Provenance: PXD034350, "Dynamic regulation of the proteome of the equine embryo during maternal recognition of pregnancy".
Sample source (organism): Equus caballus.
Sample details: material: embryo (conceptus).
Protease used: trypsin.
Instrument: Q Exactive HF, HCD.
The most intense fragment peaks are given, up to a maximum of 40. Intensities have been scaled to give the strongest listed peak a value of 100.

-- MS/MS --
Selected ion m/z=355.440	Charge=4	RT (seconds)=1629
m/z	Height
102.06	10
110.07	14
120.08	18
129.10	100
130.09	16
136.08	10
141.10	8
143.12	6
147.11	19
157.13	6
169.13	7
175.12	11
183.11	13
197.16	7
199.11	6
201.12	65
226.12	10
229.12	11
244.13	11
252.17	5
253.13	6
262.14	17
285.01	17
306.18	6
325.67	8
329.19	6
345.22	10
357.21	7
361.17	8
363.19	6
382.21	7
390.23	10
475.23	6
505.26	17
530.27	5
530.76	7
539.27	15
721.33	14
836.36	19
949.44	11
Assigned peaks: 102.06 (imm(E)); 129.10 (y1-H2O); 130.09 (y1-NH3); 147.11 (y1); 201.12 (a2); 229.12 (b2); 244.13 (y2-H2O); 253.13 (y4^2); 262.14 (y2); 357.21 (int. DIK); 361.17 (y6^2); 390.23 (y3); 475.23 (y8^2); 505.26 (y4); 530.27 (y9-H2O^2); 530.76 (y9-NH3^2); 539.27 (y9^2); 721.33 (y6); 836.36 (y7); 949.44 (y8)
Match: LDIKLDSEDKDK [confident]
Molecular formula: C60H103N15O24
Monoisotopic mass: 1417.7300 Da
Bonds covered: 9 of 11
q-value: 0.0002
Species: Equus caballus
Order not shown by the fragments: L1-D2, S7-E8